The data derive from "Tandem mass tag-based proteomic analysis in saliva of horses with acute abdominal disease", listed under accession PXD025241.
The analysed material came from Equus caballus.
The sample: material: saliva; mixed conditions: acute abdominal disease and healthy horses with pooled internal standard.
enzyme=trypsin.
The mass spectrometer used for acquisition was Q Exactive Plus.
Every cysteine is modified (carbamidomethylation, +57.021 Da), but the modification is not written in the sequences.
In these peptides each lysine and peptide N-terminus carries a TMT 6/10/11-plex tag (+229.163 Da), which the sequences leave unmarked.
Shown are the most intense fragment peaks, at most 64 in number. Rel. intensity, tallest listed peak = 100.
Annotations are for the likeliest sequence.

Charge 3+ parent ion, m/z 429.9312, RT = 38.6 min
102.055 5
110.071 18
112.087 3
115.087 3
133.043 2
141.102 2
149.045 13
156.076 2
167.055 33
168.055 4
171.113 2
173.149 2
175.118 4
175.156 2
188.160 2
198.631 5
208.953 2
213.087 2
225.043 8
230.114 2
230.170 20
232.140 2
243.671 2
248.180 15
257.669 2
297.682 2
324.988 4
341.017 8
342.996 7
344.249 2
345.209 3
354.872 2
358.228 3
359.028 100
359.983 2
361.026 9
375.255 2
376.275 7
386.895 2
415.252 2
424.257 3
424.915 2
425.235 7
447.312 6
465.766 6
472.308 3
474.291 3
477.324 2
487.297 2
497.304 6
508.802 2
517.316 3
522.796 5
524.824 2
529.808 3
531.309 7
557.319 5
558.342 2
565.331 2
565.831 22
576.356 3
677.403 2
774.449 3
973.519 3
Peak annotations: 102.055: Imm-E; 112.087: Imm-R-NH3; 230.170: cleaved tag; 257.669: b(2)++; 297.682: b(3)-NH3++; 358.228: b(1); 376.275: y(1); 424.257: parent-NH3+++; 447.312: y(2); 497.304: b(2)-NH3; 558.342: y(3)-H2O; 576.356: y(3); 677.403: y(4); 774.449: y(5)
Best hit: QRPTEAK
Match confidence: high
Competing matches: none
Modified residues: only the fixed ones; Chemical formula: C50[13C]8H100N14[15N]2O16; Bond coverage: 6 of 6; Taxon: Equus caballus; Measured neutral mass: 1286.772 Da; Residues whose order the peaks leave open: none